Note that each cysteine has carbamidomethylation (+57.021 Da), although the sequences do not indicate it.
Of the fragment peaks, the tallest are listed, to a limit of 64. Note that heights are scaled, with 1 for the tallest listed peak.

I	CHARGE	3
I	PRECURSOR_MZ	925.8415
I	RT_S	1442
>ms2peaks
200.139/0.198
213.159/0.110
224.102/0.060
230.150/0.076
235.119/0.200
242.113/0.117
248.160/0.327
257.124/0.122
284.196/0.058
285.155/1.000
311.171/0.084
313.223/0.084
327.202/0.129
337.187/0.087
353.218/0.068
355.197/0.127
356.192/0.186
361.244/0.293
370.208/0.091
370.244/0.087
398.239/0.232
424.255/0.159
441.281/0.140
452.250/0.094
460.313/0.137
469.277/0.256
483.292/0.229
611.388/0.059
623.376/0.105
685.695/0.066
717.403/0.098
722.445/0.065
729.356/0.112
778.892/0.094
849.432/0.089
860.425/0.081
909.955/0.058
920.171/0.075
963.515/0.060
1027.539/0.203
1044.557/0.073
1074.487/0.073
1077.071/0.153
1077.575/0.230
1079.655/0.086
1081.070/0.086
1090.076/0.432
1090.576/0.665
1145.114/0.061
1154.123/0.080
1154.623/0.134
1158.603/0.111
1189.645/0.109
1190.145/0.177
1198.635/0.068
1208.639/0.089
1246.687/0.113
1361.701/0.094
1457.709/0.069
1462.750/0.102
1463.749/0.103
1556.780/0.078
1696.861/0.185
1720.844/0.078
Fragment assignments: 200.139 (int AK) | 213.159 (int VL) | 224.102 (int PGS-18) | 230.150 (y2-18) | 235.119 (int PH) | 242.113 (int PGS) | 248.160 (y2) | 284.196 (int VLA) | 285.155 (b3) | 313.223 (int LAK) | 355.197 (int PGSI) | 361.244 (y3) | 370.208 (int KPGS) | 370.244 (a4) | 398.239 (b4) | 441.281 (a5) | 452.250 (b5-17) | 460.313 (y4) | 469.277 (b5) | 483.292 (int PGSIK) | 623.376 (y5) | 722.445 (y6) | 920.171 (p-17^3) | 1027.539 (b19^2) | 1077.071 (b20^2) | 1077.575 (b20^2 13C) | 1079.655 (b11) | 1081.070 (y19-18^2) | 1090.076 (y19^2) | 1090.576 (y19^2 13C) | 1145.114 (y20-18^2) | 1154.123 (y20^2) | 1154.623 (y20^2 13C) | 1158.603 (b21^2) | 1189.645 (y21^2) | 1190.145 (y21^2 13C) | 1198.635 (y10) | 1361.701 (y11) | 1462.750 (y12) | 1463.749 (y12 13C) | 1696.861 (y14)
Best match: GQVLAKPGSIKPHTYFEAQ(deam)VYVLTK [medium]

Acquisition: The sample: organism: SEM1b microbial consortium (Ruminiclostridium thermocellum, Coprothermobacter proteolyticus, Methanothermobacter thermautotrophicus and others); material: cells from culture; medium: spruce cellulose medium; time: 13 h. Proteins were cut into peptides with trypsin. Instrument: Q Exactive, HCD.